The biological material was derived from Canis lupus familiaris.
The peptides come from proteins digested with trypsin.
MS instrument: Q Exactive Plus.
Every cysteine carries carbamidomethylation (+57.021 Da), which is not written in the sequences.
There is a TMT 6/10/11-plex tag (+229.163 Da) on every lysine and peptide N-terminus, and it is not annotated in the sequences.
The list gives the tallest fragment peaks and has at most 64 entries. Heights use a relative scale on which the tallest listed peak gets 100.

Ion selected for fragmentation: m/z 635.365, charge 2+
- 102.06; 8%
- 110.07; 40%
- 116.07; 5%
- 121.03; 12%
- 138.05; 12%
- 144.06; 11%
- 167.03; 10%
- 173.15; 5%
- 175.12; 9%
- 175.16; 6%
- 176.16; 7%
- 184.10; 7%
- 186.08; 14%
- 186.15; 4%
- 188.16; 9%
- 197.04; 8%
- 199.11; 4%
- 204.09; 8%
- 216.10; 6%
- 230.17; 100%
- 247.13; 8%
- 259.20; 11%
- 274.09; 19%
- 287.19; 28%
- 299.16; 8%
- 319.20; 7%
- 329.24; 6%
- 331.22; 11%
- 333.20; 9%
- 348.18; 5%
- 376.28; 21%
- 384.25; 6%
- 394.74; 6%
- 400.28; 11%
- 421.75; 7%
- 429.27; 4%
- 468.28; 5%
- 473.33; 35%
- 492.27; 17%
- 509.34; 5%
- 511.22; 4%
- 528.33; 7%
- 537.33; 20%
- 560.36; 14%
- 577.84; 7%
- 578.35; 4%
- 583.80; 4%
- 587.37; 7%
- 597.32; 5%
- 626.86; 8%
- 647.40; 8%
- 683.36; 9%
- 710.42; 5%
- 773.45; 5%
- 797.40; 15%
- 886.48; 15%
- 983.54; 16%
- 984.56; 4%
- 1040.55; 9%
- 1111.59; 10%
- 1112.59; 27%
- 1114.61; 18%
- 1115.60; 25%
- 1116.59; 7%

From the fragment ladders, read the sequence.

Precursor m/z 635.365, charge 2+, neutral mass 1268.715 Da.

y series | from C-terminus | start H2O + H+ (19.018):
y1 376.28: +357.26 = K(+229.16)
y2 473.33: +97.05 = P
y3 587.37: +114.04 = N
y(n) 773.45: +186.08 = a gap that could be W, or A + D, or E + G
y(n) 886.48: +113.03 = P(+15.99)
y(n) 983.54: +97.06 = P
From the end of the y ladder to the whole peptide (MH+): 286.18 = G with the terminal +229.16

The b series goes from the N-terminus, and its starting value is a proton (1.007):
b1 287.19: +286.18 = G with the terminal +229.16
b2 384.25: +97.06 = P
b(n) 683.36: +299.11 = residues not identified by this step
b(n) 797.40: +114.04 = N
How far from the last b ion to MH+ minus water? 454.31 = a gap that could be K(+229.16) + P

These singly charged ions give only part of the sequence: GPP(ox)[186.08 Da]NPK.

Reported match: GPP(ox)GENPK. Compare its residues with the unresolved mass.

186.08 = GE (calculated 186.064)
The whole peptide comes to 1268.713 Da, against 1268.715 measured.

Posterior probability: 90%
Peak identities:
ion	m/z
intact tag	230.17
y(2)	473.33
b(1)	287.19
y(1)	376.28
y(7)++	492.27
y(7)	983.54
b(6)	797.40
y(6)	886.48
a(1)	259.20
b(5)	683.36
precursor-NH3++	626.86
immonium E	102.06
y(3)	587.37
b(2)	384.25
y(5)	773.45
PP(ox)GEN internal	511.22